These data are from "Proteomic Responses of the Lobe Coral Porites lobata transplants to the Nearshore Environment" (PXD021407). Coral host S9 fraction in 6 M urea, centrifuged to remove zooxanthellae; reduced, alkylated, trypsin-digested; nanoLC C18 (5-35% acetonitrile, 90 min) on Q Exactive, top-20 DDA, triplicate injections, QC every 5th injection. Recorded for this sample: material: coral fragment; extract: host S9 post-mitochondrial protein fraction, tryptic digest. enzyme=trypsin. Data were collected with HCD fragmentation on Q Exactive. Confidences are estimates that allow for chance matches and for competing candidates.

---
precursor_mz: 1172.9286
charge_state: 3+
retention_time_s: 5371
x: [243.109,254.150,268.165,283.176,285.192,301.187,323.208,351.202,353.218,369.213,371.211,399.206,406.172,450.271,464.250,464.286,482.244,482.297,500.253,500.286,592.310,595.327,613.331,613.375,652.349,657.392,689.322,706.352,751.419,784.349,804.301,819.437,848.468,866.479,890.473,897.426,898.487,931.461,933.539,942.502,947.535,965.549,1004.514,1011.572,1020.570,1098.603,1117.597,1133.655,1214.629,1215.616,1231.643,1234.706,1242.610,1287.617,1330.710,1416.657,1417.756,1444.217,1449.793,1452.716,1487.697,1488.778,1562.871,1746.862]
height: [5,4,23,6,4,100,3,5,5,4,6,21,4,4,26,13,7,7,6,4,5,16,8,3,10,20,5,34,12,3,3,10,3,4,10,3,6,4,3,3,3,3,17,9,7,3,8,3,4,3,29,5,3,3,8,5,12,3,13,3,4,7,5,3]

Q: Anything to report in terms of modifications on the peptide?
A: Modifications to report: none.

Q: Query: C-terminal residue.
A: The residue is lysine (K).

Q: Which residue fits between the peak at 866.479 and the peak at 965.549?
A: The gap is 99.070, which matches valine (V), residue mass 99.068.

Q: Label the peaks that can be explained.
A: y3 at 301.187 | y4 at 464.250 | y5 at 592.310 | y6 at 706.352 | y7 at 819.437 | y8 at 890.473 | y9 at 1004.514 | y10 at 1117.597 | y11 at 1231.643 | y12 at 1330.710 | y14 at 1488.778 | y16 at 1746.862 | y28++ at 1452.716 | b5 at 482.297 | b6 at 613.331 | b9 at 866.479 | b10 at 965.549 | y3-H2O at 283.176 | y6-NH3 at 689.322 | y28-NH3++ at 1444.217 | b5-H2O at 464.286 | b6-H2O at 595.327 | b9-H2O at 848.468 | b10-H2O at 947.535 | int. NQ at 243.109 | int. PGV at 254.150 | int. PVA at 268.165 | int. PGVV at 353.218 | int. PVAM at 399.206 | int. NQY at 406.172 | int. PGVVF at 500.286

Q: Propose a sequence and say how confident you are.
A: TIPVAMPGVVFLSGGQSEEEASVNLNAINQYPGK
Estimated probability: 99%

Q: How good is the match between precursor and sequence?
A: The mass error is +0.9 ppm, as the calculated m/z is 1172.9275.